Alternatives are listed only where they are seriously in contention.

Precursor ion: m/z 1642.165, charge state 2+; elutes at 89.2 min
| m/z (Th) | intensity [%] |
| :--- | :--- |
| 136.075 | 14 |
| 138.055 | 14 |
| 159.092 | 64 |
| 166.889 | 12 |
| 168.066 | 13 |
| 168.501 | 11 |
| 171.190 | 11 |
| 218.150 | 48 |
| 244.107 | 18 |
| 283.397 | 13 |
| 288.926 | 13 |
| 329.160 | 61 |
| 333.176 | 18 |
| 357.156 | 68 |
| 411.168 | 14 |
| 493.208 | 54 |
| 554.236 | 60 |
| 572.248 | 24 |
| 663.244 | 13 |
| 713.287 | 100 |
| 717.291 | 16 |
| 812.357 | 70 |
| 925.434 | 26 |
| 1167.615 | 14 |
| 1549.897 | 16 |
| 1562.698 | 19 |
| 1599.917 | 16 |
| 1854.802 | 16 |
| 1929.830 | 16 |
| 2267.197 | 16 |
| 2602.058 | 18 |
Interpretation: [+42.0106]-AGWQSYVDNLMC[+57.0215]DGC[+57.0215]C[+57.0215]QEAAIVGYC[+57.0215]DAK (prob. 90%)
Mods: acetylation on the N-terminus, carbamidomethylation on C12, carbamidomethylation on C15, carbamidomethylation on C16 and carbamidomethylation on C25; Matched intensity: 72%; Protein match: Profilin-2 (Pfn2, Q9JJV2); Position in protein: 2-29; Taxon: Mus musculus
Labelled peaks: immonium Y at 136.075 | immonium W at 159.092 | y2 at 218.150 | internal GW at 244.107 | a3 at 329.160 | y3 at 333.176 | b3 at 357.156 | y4 at 493.208 | b5-H2O at 554.236 | b5 at 572.248 | y6 at 713.287 | b6-H2O at 717.291 | y7 at 812.357 | y8 at 925.434

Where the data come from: The specimen is from Mus musculus. Recorded for this sample: strain: C57BL/6J; material: hippocampus; time: 7 days after status epilepticus induction. Enzyme: trypsin. The data come from Q Exactive.